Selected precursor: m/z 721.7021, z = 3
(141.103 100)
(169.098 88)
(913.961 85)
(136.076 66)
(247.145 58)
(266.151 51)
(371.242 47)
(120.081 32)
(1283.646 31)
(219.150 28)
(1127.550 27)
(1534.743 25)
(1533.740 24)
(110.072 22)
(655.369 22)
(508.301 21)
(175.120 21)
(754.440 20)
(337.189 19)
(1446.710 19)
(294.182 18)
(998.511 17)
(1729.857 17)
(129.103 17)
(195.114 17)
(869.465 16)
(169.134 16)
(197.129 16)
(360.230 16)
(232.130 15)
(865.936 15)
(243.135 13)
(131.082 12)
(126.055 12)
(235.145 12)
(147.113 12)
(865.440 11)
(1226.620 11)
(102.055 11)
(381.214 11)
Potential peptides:
1. APPAPPVSYGVEEDVFHPVR	0.99
Molecular formula: C100H147N25O29; Calculated mass: 2162.0797 Da; Share of listed intensity explained: 90%; Bonds covered: 16 of 19; Observed mass: 2162.084 Da; Peptide ends: one end was not made by the enzyme; Order not shown by the fragments: A1-P2, P6-V7, P18-V19
Annotation:
| m/z | ion |
|---|---|
| 102.055 | imm. E |
| 110.072 | imm. H |
| 120.081 | imm. F |
| 136.076 | imm. Y |
| 141.103 | a2 |
| 169.098 | b2 |
| 169.134 | int PV-CO |
| 175.120 | y1 |
| 195.114 | int PP |
| 197.129 | int PV |
| 219.150 | int VF-CO |
| 247.145 | int VF |
| 266.151 | b3 |
| 294.182 | int PPV |
| 337.189 | b4 |
| 371.242 | y3 |
| 381.214 | int PPVS |
| 508.301 | y4 |
| 655.369 | y5 |
| 754.440 | y6 |
| 865.440 | y15(2+) |
| 865.936 | y15(2+) M+1 |
| 869.465 | y7 |
| 913.961 | y16(2+) |
| 998.511 | y8 |
| 1127.550 | y9 |
| 1226.620 | y10 |
| 1283.646 | y11 |
| 1446.710 | y12 |
| 1533.740 | y13 |
| 1534.743 | y13 M+1 |
| 1729.857 | y15 |

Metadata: Sample details: organism: human gut metagenome; material: feces; clinical group: healthy. For digestion, trypsin was used. Spectra were recorded on orbitrap using HCD fragmentation.